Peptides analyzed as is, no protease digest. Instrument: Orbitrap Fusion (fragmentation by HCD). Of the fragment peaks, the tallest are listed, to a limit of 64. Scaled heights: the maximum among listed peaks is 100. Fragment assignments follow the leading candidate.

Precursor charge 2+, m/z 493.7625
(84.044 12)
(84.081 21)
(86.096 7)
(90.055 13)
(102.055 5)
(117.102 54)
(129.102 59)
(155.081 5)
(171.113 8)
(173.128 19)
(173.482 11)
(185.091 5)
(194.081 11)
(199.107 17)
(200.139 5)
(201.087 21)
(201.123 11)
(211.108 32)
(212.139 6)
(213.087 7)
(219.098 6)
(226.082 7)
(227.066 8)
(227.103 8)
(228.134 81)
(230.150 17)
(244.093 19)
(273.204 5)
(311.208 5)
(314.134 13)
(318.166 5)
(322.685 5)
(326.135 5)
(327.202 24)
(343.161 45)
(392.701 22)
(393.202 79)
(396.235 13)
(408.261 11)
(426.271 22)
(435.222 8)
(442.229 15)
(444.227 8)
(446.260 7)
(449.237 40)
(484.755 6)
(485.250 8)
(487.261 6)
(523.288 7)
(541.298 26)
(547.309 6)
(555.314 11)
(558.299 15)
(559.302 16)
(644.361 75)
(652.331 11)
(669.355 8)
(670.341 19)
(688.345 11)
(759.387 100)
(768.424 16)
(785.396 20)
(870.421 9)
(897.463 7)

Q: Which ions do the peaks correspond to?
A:
  84.044 imm(E-H2O)
  84.081 imm(K-NH3)
  90.055 y1
  102.055 imm(E)
  171.113 int. PT-CO
  185.091 int. DP-CO
  199.107 int. PT
  200.139 a2
  201.087 y2-H2O
  211.108 b2-NH3
  212.139 int. TK-H2O
  213.087 int. DP
  219.098 y2
  228.134 b2
  230.150 int. TK
  244.093 int. QD
  314.134 int. DPT
  318.166 y3
  322.685 y6²⁺
  326.135 b3-NH3
  327.202 int. PTK
  343.161 b3
  426.271 int. PTKV
  435.222 y8-H2O²⁺
  442.229 int. DPTK
  444.227 y8²⁺
  446.260 y4
  449.237 b8²⁺
  484.755 parent-H2O²⁺
  485.250 parent-NH3²⁺
  547.309 y5
  555.314 int. PTKVE
  644.361 y6
  652.331 b6-NH3
  669.355 b6
  759.387 y7
  768.424 b7
  870.421 y8-NH3
  897.463 b8

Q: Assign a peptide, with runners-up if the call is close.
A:
* VQDPTKVEA (prob. 99%)

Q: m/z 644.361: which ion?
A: For m/z 644.361, the assignment is y6: the last 6 residues (PTKVEA), charge 1+.

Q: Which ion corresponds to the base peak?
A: The annotation at m/z 759.387 is y7, which stands for the last 7 residues (DPTKVEA), charge 1+.

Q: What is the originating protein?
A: U4/U6 small nuclear ribonucleoprotein Prp3 (PRPF3, O43395), residues 490 to 498.

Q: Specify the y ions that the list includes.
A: y1, y2, y3, y4, y5, y6, y7 and y8.